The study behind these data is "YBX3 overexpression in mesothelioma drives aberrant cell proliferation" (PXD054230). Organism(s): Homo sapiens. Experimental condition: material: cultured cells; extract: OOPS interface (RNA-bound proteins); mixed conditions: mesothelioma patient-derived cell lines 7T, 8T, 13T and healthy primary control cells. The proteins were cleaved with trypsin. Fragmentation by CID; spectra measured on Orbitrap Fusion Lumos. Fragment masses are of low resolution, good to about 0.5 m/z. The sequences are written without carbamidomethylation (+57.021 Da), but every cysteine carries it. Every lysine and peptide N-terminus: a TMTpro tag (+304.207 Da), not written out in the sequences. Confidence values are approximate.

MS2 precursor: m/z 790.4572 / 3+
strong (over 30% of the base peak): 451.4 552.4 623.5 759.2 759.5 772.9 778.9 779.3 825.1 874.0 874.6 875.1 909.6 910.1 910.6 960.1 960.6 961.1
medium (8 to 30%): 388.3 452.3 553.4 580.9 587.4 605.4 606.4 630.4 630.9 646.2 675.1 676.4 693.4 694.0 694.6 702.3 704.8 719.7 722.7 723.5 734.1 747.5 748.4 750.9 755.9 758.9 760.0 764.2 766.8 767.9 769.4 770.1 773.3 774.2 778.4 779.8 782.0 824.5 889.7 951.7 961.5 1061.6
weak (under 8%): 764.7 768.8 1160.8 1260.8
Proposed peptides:
#1 LAPDSSSVVVSGLMVATK (0.90)
Chemical formula: C92[13C]14H183N21[15N]4O32S; Precursor mass error: -1.5 ppm; Intensity explained: 33%; Source protein: Fibronectin (FN1, P02751); Location: 1861-1878; Specificity: one end was not made by the enzyme; Stretches of unproven order: L1-S7, S11-G12
Annotated peaks: 451.4 [y1], 452.3 [y1 iso1], 552.4 [y2], 553.4 [y2 iso1], 580.9 [b9²⁺], 605.4 [y9²⁺ or y3-H2O], 623.5 [y3], 630.4 [b10²⁺], 693.4 [b12-H2O²⁺], 702.3 [b12²⁺], 704.8 [y11²⁺], 722.7 [y4], 759.2 [b13²⁺], 824.5 [b14²⁺], 874.0 [b15²⁺], 909.6 [b16²⁺], 960.1 [b17²⁺], 1061.6 [b8], 1160.8 [b9]